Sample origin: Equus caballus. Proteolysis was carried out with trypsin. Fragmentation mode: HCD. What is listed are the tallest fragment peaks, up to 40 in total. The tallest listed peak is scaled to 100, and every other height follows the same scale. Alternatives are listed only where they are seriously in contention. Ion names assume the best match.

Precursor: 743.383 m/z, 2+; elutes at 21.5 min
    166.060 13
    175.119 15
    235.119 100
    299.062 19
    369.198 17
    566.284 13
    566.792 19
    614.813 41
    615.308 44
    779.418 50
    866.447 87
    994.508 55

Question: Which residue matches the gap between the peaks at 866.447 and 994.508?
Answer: The peaks are 128.061 apart, matching glutamine (Q) with residue mass 128.059.

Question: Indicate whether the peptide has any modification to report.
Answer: None.

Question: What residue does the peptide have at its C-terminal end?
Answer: The residue is arginine (R).

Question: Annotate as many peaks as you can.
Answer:
175.119 y1+
369.198 y3+
779.418 y7+
866.447 y8+
994.508 y9+
566.284 y10++
614.813 y11++
235.119 internal PH

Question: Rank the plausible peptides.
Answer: {"EKPHQSPAIEHGR": "99%"}

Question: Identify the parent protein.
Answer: Myeloid leukemia factor 1 (MLF1, F6YIH6), residues 284 to 296.